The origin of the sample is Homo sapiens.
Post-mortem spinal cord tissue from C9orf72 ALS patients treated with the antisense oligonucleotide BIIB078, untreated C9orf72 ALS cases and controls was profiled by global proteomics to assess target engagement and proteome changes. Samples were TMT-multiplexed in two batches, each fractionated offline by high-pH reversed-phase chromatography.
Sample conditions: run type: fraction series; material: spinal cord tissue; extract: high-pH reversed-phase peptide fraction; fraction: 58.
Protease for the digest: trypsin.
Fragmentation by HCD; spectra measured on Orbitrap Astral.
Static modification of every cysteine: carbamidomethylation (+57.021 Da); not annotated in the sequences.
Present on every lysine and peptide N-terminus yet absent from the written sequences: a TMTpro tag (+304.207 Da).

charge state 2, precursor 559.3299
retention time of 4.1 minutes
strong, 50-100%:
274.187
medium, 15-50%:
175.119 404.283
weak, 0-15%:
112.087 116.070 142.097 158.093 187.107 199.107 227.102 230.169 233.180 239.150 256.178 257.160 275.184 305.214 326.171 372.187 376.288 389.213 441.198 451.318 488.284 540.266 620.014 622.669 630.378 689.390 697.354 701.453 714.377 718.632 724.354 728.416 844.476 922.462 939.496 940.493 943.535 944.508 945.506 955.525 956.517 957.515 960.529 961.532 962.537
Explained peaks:
* 175.119 = y1 +R
* 274.187 = y2 +V
* 389.213 = y3 +D
* 488.284 = y4 +V
* 714.377 = y6 +PE
* 404.283 = b1 +V
* 630.378 = b3 +PE
* 844.476 = b5 +VD
* 943.535 = b6 +V
* 158.093 = y1-NH3
* 256.178 = y2-H2O
* 257.160 = y2-NH3
* 372.187 = y3-NH3
* 697.354 = y6-NH3
* 376.288 = a1
* 199.107 = int PE-CO
* 227.102 = int PE
* 326.171 = int PEV
* 441.198 = int PEVD
* 540.266 = int PEVDV
* 112.087 = imm(R-NH3)
* 305.214 = cleaved tag
Candidate peptides:
- VPEVDVR: confident
Formula: C43[13C]7H85N11[15N]2O15 | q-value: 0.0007 | Species: Homo sapiens | Measured neutral mass: 1116.645 Da